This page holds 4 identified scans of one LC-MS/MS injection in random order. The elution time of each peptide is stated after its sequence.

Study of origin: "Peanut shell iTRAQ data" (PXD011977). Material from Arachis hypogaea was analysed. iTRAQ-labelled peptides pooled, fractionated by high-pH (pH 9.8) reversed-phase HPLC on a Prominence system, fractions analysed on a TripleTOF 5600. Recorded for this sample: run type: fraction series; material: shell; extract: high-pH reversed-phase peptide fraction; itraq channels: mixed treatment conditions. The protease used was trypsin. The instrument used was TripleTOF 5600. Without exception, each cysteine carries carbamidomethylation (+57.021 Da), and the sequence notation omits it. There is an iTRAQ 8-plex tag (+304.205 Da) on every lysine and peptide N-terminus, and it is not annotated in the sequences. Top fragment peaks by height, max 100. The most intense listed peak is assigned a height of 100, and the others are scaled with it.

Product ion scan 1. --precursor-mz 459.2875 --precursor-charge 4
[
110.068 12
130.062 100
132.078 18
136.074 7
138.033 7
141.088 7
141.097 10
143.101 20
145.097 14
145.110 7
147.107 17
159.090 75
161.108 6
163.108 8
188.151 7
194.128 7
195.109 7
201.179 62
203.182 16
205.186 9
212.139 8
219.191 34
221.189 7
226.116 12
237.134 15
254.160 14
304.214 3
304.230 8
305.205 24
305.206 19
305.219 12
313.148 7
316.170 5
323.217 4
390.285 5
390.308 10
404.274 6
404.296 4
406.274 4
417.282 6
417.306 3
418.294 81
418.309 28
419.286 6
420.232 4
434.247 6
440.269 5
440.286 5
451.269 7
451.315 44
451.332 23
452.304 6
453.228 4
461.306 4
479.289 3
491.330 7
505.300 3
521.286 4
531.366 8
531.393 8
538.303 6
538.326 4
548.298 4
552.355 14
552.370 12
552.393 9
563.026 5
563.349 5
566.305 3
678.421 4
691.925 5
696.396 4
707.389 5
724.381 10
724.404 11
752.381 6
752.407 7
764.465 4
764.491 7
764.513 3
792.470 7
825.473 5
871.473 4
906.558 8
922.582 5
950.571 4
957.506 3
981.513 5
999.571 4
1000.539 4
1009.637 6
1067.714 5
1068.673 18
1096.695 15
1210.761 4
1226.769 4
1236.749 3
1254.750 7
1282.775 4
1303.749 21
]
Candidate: LIPRPQSWTK (firm, 99%)
Fragment annotation:
ion	m/z
immonium W	159.090
internal-PQS	313.148
a1	390.308
b1	418.294
y1	451.315
y2	552.370
internal-PRPQS	566.305
internal-PRPQSW	752.381
y4	825.473
b6	1009.637
b7	1096.695
b8	1282.775
y8	1303.749
Elution time: 20.2 minutes

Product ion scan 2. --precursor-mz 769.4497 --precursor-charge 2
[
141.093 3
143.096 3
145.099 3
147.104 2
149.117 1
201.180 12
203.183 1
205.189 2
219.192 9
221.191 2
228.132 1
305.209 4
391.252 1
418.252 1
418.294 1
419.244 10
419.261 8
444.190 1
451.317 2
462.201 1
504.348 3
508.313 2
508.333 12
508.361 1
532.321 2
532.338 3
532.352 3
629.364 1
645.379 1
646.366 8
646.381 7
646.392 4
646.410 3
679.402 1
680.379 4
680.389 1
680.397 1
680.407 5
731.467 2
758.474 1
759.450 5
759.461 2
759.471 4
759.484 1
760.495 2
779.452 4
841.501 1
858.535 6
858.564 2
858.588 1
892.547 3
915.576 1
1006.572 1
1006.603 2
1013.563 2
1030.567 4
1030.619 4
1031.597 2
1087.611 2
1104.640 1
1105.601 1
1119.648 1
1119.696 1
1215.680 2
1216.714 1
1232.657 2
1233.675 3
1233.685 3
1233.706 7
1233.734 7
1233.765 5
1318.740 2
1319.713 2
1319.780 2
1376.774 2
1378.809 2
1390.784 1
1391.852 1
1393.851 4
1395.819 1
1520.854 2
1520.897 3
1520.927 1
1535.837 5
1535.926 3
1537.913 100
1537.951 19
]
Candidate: NLNLVGDGK (firm, 99%)
Fragment annotation:
ion	m/z
b1	419.261
y1	451.317
a2	504.348
y2	508.333
b2	532.338
b3-NH3	629.364
b3	646.381
y4	680.389
a4	731.467
b4	759.471
y5	779.452
b5-NH3	841.501
b5	858.535
y6	892.547
y7	1006.572
b7-NH3	1013.563
b7	1030.567
b8	1087.611
y8	1119.648
parent	1537.913
Elution time: 12.8 minutes

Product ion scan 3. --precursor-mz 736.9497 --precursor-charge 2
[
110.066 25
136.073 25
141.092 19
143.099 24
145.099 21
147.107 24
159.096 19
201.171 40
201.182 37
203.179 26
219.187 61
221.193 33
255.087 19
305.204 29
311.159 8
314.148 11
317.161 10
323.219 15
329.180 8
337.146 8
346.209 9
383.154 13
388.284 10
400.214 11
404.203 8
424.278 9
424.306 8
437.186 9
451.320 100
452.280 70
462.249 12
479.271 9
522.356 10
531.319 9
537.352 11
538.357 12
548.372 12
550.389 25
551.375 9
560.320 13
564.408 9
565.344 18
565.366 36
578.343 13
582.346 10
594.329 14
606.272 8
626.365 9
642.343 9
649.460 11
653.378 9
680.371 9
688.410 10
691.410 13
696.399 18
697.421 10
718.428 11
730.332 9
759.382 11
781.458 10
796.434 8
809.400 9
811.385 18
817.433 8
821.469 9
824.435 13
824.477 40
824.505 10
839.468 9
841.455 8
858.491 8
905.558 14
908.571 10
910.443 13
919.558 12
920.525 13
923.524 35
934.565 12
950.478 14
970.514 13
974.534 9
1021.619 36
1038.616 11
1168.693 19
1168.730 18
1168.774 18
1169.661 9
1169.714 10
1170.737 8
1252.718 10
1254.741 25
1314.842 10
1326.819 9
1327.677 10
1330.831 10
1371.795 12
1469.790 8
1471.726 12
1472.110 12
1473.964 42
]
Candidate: FLMQVVK (firm, 99%)
Fragment annotation:
ion	m/z
a1	424.278
y1	451.320
b1	452.280
y2	550.389
b2	565.366
y3	649.460
b3	696.399
b4	824.477
y5	908.571
b5	923.524
y6	1021.619
Elution time: 33.9 minutes

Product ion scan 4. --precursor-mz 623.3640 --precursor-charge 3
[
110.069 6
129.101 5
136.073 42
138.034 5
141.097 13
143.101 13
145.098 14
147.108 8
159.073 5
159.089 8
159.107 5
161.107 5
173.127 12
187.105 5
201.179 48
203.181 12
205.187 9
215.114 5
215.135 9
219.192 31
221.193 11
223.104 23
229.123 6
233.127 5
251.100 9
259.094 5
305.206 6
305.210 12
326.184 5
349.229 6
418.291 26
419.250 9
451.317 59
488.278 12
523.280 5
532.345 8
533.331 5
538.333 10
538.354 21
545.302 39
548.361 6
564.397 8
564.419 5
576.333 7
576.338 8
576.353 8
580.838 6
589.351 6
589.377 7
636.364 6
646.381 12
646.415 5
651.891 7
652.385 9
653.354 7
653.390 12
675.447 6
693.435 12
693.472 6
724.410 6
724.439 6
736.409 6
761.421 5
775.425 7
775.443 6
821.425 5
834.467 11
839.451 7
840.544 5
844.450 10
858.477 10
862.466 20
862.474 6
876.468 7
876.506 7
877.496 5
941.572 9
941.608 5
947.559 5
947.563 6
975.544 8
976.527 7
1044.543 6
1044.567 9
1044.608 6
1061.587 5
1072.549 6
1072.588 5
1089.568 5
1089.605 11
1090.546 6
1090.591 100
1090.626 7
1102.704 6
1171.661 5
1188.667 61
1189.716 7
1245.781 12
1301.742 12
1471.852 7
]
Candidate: LNNETVSIELK (firm, 99%)
Fragment annotation:
ion	m/z
whole tag	305.210
b1	418.291
y1	451.317
b2	532.345
y7-H2O²⁺	538.333
y2	564.397
b3	646.381
y3-H2O	675.447
y3	693.435
b4	775.425
b5-H2O	858.477
b5	876.468
b6	975.544
b7-H2O	1044.567
Elution time: 24.2 minutes